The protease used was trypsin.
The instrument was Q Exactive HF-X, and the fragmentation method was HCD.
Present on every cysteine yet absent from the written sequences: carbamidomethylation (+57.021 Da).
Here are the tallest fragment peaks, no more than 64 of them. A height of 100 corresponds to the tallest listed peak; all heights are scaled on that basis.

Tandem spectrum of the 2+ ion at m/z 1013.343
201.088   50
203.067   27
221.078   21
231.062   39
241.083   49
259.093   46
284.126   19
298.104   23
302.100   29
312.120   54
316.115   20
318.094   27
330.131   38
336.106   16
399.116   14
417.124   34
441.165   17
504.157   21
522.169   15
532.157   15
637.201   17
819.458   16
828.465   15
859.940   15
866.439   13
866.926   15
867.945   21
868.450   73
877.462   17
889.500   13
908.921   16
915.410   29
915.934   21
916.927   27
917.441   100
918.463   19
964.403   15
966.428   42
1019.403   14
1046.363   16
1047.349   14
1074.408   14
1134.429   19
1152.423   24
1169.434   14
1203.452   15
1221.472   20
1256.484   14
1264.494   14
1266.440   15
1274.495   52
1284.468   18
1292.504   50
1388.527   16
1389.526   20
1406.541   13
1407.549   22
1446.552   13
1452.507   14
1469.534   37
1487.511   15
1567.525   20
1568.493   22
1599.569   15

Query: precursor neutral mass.
(m/z − 1.00728) × 2 = 2024.671 Da.

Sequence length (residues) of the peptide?
18 amino acid residues.

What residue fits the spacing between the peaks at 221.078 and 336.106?
Between the peaks lies a gap of 115.028, matching aspartate (D), for which the residue mass is 115.027.

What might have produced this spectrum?
EAEEGEDDR[+6.0201]DS[+79.9663]ANGEDDS
Match confidence: secure
Runners-up: none

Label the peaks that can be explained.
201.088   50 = b(2)
203.067   27 = y(2)-H2O
221.078   21 = y(2)
231.062   39 = unassigned
241.083   49 = unassigned
259.093   46 = unassigned
284.126   19 = unassigned
298.104   23 = internal-EEG-H2O
302.100   29 = internal-GED
312.120   54 = b(3)-H2O
316.115   20 = internal-EEG
318.094   27 = y(3)-H2O
330.131   38 = b(3)
336.106   16 = y(3)
399.116   14 = unassigned
417.124   34 = internal-GEDD
441.165   17 = b(4)-H2O
504.157   21 = y(5)-H2O
522.169   15 = y(5)
532.157   15 = unassigned
637.201   17 = unassigned
819.458   16 = unassigned
828.465   15 = unassigned
859.940   15 = unassigned
866.439   13 = unassigned
866.926   15 = unassigned
867.945   21 = unassigned
868.450   73 = unassigned
877.462   17 = unassigned
889.500   13 = unassigned
908.921   16 = unassigned
915.410   29 = unassigned
915.934   21 = unassigned
916.927   27 = unassigned
917.441   100 = unassigned
918.463   19 = unassigned
964.403   15 = unassigned
966.428   42 = unassigned
1019.403   14 = b(9)-H2O
1046.363   16 = unassigned
1047.349   14 = unassigned
1074.408   14 = unassigned
1134.429   19 = b(10)-H2O
1152.423   24 = unassigned
1169.434   14 = unassigned
1203.452   15 = unassigned
1221.472   20 = b(11)-H3PO4
1256.484   14 = unassigned
1264.494   14 = unassigned
1266.440   15 = y(11)
1274.495   52 = unassigned
1284.468   18 = unassigned
1292.504   50 = b(12)-H3PO4
1388.527   16 = unassigned
1389.526   20 = unassigned
1406.541   13 = b(13)-H3PO4
1407.549   22 = b(13)-H3PO4+i
1446.552   13 = unassigned
1452.507   14 = unassigned
1469.534   37 = y(14)-H3PO4
1487.511   15 = b(13)-NH3
1567.525   20 = y(14)
1568.493   22 = unassigned
1599.569   15 = unassigned

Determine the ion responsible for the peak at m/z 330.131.
m/z 330.131 is due to b(3), that is, the first 3 residues (EAE), charge 1+.

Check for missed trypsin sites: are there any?
There are none.